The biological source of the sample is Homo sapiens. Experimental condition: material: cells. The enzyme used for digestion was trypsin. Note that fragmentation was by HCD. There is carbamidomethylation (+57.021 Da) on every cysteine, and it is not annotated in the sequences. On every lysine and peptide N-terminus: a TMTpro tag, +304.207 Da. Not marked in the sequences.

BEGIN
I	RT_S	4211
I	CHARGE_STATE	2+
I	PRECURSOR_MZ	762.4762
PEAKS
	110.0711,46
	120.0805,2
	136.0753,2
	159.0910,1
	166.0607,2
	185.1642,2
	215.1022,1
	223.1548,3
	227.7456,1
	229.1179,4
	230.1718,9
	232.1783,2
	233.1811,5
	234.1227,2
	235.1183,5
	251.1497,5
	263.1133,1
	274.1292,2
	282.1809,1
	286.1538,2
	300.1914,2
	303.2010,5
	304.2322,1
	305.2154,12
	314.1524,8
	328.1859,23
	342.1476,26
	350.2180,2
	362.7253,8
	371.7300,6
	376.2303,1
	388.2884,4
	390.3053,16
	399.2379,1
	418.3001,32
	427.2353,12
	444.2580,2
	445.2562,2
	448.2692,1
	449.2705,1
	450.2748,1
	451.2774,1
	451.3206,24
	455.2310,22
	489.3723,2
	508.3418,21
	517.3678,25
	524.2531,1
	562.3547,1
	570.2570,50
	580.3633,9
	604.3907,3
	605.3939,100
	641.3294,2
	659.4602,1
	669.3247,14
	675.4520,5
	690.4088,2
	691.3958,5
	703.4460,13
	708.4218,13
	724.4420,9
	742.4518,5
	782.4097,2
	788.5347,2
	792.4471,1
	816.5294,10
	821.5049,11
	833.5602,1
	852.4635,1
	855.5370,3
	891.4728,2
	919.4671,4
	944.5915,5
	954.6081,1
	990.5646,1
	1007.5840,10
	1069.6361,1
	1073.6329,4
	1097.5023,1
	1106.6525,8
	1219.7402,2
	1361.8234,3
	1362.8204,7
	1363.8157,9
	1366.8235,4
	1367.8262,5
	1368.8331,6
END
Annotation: {"451.3206": "y1", "580.3633": "y2", "708.4218": "y3", "821.5049": "y4", "1007.5840": "y5", "1106.6525": "y6", "418.3001": "b1", "517.3678": "b2", "703.4460": "b3", "816.5294": "b4", "944.5915": "b5", "1073.6329": "b6", "562.3547": "y2-H2O", "690.4088": "y3-H2O", "691.3958": "y3-NH3", "990.5646": "y5-NH3", "390.3053": "a1", "489.3723": "a2", "675.4520": "a3", "788.5347": "a4", "399.2379": "internal VWL", "159.0910": "immonium W", "305.2154": "cleaved tag"}
Best match: IVWLQEK
Match confidence: near certain
Modifications: only the fixed ones
Theoretical neutral mass: 1522.9368 Da
Precursor error: +0.7 ppm
Bonds covered: 6 of 6
Order not fixed by the main ion series: none